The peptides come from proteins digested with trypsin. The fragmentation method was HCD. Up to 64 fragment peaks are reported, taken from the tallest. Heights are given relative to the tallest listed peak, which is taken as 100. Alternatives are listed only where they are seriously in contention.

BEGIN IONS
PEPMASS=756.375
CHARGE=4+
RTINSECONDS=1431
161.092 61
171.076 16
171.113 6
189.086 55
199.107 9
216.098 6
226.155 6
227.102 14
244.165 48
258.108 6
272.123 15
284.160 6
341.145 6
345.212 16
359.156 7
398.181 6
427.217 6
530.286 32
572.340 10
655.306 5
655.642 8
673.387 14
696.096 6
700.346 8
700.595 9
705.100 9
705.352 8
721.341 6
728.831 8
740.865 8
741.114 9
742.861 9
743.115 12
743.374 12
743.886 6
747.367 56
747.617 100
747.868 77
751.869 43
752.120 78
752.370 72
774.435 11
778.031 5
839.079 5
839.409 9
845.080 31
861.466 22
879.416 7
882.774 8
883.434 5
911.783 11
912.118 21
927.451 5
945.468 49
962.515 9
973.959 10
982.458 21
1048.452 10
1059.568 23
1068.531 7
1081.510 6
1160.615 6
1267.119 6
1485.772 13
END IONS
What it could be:
1) TSTSLPYHTSSTHHPEVTPTSTTNITPK [firm, 99%]
Modified residues: none; Molecular formula: C130H204N36O47; Calculated monoisotopic mass: 3021.4680 Da; Matched intensity: 66%; Bonds covered: 15 of 27; Observed mass: 3021.471 Da
What each peak is: 161.092 [a2]; 171.076 [b2-H2O]; 171.113 [int TP-CO]; 189.086 [b2]; 199.107 [int TP]; 216.098 [int TN]; 226.155 [y2-H2O]; 227.102 [int PE]; 244.165 [y2]; 272.123 [b3-H2O]; 345.212 [y3]; 359.156 [b4-H2O]; 398.181 [int PYH]; 427.217 [int PEVT]; 530.286 [y10++]; 572.340 [y5]; 655.306 [b18+++]; 655.642 [b18+++ 13C]; 673.387 [y6]; 721.341 [b20+++]; 751.869 [precursor-H2O++++]; 752.120 [precursor-NH3++++]; 752.370 [precursor-NH3++++ 13C]; 774.435 [y7]; 845.080 [y23+++]; 861.466 [y8]; 882.774 [y24+++]; 911.783 [y25+++]; 912.118 [y25+++ 13C]; 945.468 [y26+++]; 962.515 [y9]; 982.458 [b18++]; 1059.568 [y10]; 1068.531 [y20++]; 1081.510 [b20++]; 1160.615 [y11]; 1267.119 [y23++]; 1485.772 [y14]